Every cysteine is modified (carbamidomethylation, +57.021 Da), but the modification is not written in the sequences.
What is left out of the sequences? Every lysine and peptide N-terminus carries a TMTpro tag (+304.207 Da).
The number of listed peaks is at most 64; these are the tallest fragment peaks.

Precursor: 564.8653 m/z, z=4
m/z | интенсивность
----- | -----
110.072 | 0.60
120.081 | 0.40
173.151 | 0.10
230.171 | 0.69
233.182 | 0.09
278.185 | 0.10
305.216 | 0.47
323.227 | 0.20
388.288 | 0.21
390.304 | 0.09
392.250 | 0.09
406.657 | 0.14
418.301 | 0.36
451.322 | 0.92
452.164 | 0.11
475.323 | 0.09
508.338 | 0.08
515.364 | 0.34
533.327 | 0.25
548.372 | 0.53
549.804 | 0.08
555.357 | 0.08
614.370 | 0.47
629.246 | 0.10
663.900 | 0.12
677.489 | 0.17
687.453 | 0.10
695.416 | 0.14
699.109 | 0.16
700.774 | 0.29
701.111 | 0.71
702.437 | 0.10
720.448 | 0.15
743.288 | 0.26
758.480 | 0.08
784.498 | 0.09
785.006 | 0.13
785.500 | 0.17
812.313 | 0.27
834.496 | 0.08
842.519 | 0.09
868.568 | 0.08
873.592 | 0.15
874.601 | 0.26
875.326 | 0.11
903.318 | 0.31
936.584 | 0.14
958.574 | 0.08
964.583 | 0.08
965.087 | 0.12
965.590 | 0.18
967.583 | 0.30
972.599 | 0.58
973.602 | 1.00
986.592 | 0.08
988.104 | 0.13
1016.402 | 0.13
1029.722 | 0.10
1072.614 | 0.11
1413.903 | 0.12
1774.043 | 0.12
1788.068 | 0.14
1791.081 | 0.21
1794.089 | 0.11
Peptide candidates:
  LDFKDVLLRPK [near certain]
Modified residues: only the fixed ones
Molecular formula: C87[13C]21H181N19[15N]6O25
Calculated mass: 2255.4187 Da
Precursor error: +5.9 ppm
Share of listed intensity explained: 30%
Bond coverage: 7 of 10
Residues whose order the peaks leave open: F3-D5, L8-R9
Fragment ions: 120.081 [F immonium], 305.216 [whole tag], 390.304 [a(1)], 418.301 [b(1)], 451.322 [y(1)], 515.364 [y(6)++], 533.327 [b(2)], 548.372 [y(2)], 614.370 [b(5)++], 663.900 [b(6)++], 687.453 [y(3)-NH3], 720.448 [b(7)++], 1029.722 [y(6)]

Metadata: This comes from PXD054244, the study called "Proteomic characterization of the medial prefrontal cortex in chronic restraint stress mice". The sample comes from Mus musculus. Experimental condition: material: medial prefrontal cortex. Digested with trypsin. Mass spectrometer: Orbitrap Fusion Lumos.